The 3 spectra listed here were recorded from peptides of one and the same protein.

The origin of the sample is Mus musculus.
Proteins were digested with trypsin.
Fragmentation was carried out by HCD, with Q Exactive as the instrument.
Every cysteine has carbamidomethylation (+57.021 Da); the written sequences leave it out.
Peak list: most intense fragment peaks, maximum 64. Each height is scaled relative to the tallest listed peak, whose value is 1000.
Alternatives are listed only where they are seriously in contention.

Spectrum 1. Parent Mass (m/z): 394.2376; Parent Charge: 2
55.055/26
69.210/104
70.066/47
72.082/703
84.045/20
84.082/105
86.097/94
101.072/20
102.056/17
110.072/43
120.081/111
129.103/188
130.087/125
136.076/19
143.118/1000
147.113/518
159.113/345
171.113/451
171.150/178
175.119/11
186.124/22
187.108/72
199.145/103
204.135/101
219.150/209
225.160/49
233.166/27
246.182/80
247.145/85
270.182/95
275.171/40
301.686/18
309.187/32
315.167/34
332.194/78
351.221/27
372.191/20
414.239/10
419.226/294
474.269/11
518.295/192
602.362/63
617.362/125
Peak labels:
y1	147.113
y2	204.135
y3	275.171
y4	332.194
y5	419.226
y6	518.295
y7	617.362
y7++	309.187
b2	171.113
b3	270.182
y1-H2O	129.103
y1-NH3	130.087
y2-H2O	186.124
y2-NH3	187.108
y4-NH3	315.167
a2	143.118
int. VV-CO	171.150
int. VV	199.145
V immonium	72.082
K-NH3 immonium	84.082
Peptide candidates: {"AVVVSGAGK": "99%"}

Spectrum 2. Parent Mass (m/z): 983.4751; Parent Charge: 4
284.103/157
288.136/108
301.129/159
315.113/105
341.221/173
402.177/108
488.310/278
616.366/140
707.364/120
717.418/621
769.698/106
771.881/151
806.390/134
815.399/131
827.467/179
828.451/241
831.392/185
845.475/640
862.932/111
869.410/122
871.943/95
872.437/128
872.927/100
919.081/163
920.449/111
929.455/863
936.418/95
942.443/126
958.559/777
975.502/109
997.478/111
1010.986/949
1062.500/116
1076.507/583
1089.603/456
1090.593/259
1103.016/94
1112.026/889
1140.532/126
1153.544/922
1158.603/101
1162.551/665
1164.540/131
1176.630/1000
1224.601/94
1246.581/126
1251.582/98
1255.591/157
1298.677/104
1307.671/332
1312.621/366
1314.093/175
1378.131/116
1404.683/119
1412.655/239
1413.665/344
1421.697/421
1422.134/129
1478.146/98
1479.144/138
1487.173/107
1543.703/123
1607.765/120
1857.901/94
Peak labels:
y4	488.310
y5	616.366
y6	717.418
y7	845.475
y8	958.559
y9	1089.603
y10	1176.630
y11	1307.671
b3	341.221
b11	1298.677
b12++	707.364
b13++	771.881
b14++	815.399
b15++	871.943
b16	1857.901
b16++	929.455
b17++	1010.986
b18++	1076.507
b19++	1112.026
b20++	1162.551
b21++	1255.591
b22++	1312.621
b23++	1378.131
b23+++	919.081
b25++	1487.173
b26++	1543.703
y7-H2O	827.467
y7-NH3	828.451
y12-NH3	1404.683
b14-H2O++	806.390
b15-H2O++	862.932
b16-H2O++	920.449
b19-H2O++	1103.016
b20-H2O++	1153.544
b21-H2O++	1246.581
b24-H2O++	1412.655
b25-H2O++	1478.146
int. TW	288.136
int. WN	301.129
int. TWN	402.177
b15++ 13C	872.437
Peptide candidates: {"INLIYSRDHSVDESLDYMATWNMSMLQTQDIIK": "99%"}

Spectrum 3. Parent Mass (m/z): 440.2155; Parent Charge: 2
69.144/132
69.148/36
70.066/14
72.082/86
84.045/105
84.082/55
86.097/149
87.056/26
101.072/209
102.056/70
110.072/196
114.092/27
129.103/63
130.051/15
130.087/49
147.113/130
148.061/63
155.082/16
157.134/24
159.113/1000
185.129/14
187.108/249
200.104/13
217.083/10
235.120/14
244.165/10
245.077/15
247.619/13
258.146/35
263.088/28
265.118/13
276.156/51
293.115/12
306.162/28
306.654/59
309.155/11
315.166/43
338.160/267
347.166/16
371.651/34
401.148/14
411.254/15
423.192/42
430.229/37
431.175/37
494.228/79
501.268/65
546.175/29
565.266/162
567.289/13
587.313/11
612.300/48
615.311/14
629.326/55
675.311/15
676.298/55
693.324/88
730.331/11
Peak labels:
y1	147.113
y2	276.156
y3	423.192
y4	494.228
y4++	247.619
y5	565.266
y6	693.324
y6++	347.166
b2	187.108
b3	315.166
y1-H2O	129.103
y1-NH3	130.087
y2-H2O	258.146
y4-CH4SO	430.229
y5-CH4SO	501.268
y6-CH4SO	629.326
y6-H2O	675.311
y6-NH3	676.298
y6-H2O++	338.160
a2	159.113
int. QA	200.104
V immonium	72.082
E-H2O immonium	84.045
K-NH3 immonium	84.082
Q immonium	101.072
E immonium	102.056
Peptide candidates: {"SVQAAM(+15.99)EK": "99%"}

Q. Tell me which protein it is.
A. Delta(3,5)-Delta(2,4)-dienoyl-CoA isomerase, mitochondrial (Ech1, O35459).

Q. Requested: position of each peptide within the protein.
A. AVVVSGAGK (103-111), INLIYSRDHSVDESLDYMATWNMSMLQTQDIIK (276-308), SVQAAMEK (309-316).

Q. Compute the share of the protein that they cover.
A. Together they cover 50 out of 327 residues (15%).